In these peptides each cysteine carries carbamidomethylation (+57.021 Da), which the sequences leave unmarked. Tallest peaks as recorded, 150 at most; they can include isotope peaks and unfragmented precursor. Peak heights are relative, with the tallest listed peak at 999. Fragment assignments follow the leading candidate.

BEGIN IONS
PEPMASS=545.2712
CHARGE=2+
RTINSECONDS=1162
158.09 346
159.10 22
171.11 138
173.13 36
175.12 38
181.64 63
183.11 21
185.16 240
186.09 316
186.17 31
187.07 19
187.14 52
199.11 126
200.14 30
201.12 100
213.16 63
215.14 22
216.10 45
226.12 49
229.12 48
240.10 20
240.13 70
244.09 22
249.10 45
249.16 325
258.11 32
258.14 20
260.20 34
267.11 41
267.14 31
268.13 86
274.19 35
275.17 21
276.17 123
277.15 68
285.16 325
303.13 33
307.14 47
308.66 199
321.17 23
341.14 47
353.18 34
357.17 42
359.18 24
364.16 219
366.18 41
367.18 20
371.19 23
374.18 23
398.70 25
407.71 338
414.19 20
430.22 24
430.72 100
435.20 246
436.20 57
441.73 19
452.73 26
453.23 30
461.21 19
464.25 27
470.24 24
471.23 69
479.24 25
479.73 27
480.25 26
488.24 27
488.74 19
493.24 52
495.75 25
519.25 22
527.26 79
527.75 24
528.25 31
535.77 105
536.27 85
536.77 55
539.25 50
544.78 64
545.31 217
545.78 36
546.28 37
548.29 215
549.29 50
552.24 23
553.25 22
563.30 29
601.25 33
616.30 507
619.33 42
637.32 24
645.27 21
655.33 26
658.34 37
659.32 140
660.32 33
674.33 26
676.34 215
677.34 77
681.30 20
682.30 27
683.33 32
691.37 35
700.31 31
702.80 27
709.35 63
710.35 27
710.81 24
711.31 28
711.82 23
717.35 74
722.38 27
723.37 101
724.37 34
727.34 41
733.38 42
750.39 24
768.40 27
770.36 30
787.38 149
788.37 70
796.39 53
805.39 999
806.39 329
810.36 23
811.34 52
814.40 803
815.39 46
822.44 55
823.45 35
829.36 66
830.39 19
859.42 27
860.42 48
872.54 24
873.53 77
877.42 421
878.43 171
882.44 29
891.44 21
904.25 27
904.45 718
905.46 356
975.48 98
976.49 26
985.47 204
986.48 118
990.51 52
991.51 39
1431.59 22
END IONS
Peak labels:
  307.14 y2
  364.16 y3
  435.20 y4
  548.29 y5
  676.34 y6
  805.39 y7
  904.45 y8
  452.73 y8^2+
  975.48 y9
  186.09 b2
  285.16 b3
  414.19 b4
  659.32 y6-NH3
  787.38 y7-H2O
  479.24 y9-H2O^2+
  479.73 y9-NH3^2+
  267.14 b3-H2O
  268.13 b3-NH3
  709.35 b7-NH3
  158.09 a2
  171.11 int AV
  201.12 int VE-CO
  229.12 int VE
  240.10 int EQ-H2O
  258.11 int EQ
  353.18 int EQL-H2O
  357.17 int VEQ
  371.19 int EQL
  159.10 a2 isotope
  436.20 y4 isotope
  549.29 y5 isotope
  660.32 y6-NH3 isotope
  677.34 y6 isotope
  710.35 b7-NH3 isotope
  788.37 y7-H2O isotope
  806.39 y7 isotope
  905.46 y8 isotope
  976.49 y9 isotope
Candidates, best first:
* NAVEQLAGCK (almost certain)
Theoretical neutral mass: 1088.5284 Da; Explained intensity: 43%; Protein match: Nucleoporin ASM4 (ASM4, Q05166); Protein's organism: Saccharomyces cerevisiae; Measured neutral mass: 1088.528 Da; Residues the ladder does not order: C9-K10

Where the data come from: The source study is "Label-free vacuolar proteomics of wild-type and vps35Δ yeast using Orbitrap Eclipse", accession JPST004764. The sample comes from Saccharomyces cerevisiae. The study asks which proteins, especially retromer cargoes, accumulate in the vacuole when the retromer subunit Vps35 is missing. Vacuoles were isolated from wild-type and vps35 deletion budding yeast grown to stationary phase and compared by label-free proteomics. Enzyme: trypsin. Acquired on Orbitrap Eclipse with HCD.